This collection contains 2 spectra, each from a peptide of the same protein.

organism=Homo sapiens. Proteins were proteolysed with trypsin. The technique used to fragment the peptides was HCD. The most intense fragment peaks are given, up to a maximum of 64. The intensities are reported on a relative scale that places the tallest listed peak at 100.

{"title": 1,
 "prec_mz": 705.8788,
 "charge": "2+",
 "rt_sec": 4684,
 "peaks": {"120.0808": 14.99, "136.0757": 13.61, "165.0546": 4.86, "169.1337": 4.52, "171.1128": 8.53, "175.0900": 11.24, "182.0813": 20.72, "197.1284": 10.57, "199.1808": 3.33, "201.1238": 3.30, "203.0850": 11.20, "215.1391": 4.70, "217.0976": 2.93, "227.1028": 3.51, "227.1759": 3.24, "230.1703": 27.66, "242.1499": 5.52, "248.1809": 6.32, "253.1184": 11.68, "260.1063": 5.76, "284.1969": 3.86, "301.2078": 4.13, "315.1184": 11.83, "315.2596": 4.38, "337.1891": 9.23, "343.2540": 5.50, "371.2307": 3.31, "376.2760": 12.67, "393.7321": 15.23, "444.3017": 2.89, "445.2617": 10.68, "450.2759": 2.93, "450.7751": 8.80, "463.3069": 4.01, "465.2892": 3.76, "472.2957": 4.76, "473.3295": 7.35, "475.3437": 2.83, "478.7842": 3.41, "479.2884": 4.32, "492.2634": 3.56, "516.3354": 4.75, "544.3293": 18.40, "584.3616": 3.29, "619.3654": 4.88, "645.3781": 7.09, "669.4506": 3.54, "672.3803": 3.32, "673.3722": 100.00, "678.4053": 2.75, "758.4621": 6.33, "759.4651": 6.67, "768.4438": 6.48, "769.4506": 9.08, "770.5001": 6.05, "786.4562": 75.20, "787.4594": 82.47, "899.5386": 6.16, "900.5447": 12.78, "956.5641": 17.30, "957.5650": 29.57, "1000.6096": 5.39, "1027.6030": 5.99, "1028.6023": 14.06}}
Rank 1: (tmt)-AGSVELLGAMAY
Match confidence: confident, 99%
Not ruled out: none close
Peak labels: 136.0757: immonium Y | 182.0813: y1 | 230.1703: whole tag | 242.1499: int LGA | 253.1184: y2 | 260.1063: int GAM | 284.1969: int LLG | 301.2078: b1 | 445.2617: b3 | 516.3354: a4 | 544.3293: b4 | 645.3781: a5 | 673.3722: b5 | 758.4621: a6 | 768.4438: b6-H2O | 786.4562: b6 | 899.5386: b7 | 956.5641: b8 | 1027.6030: b9

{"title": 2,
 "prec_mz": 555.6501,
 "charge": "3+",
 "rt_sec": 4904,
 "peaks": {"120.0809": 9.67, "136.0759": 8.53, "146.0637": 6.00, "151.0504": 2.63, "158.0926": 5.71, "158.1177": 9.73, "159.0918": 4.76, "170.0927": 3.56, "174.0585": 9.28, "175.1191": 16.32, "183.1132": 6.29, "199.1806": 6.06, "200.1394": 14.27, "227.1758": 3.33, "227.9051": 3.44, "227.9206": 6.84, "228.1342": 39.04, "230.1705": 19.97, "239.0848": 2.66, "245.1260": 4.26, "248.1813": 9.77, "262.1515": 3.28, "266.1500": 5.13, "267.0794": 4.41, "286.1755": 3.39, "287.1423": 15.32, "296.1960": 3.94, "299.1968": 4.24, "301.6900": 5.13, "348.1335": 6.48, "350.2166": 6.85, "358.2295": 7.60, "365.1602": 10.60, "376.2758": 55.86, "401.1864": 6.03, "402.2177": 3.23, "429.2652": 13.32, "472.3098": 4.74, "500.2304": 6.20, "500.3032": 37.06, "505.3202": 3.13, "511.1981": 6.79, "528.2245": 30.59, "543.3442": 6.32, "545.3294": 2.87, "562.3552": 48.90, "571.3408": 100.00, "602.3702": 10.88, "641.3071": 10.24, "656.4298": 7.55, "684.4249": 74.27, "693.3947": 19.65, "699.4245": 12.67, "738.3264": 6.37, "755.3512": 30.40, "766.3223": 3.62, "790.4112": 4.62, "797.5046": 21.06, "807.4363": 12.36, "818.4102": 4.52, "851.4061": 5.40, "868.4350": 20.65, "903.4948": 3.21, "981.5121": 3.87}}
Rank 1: (tmt)-QAAAIILNIYCSR
Match confidence: confident, 99%
Not ruled out: none close
Peak labels: 136.0759: immonium Y | 158.0926: y1-NH3 | 175.1191: y1 | 199.1806: int II-CO | 200.1394: int LN-CO | 227.1758: int II | 228.1342: int LN | 230.1705: whole tag | 239.0848: int YC-CO | 245.1260: y2-NH3 | 262.1515: y2 | 267.0794: int YC | 348.1335: y3-NH3 | 358.2295: b1 | 365.1602: y3 | 429.2652: b2 | 472.3098: a3 | 500.3032: b3 | 511.1981: y4-NH3 | 528.2245: y4 | 543.3442: a4 | 571.3408: b4 | 641.3071: y5 | 656.4298: a5 | 684.4249: b5 | 738.3264: y6-NH3 | 755.3512: y6 | 797.5046: b6 | 851.4061: y7-NH3 | 868.4350: y7 | 981.5121: y8

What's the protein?
Stalled ribosome sensor GCN1 (GCN1, Q92616).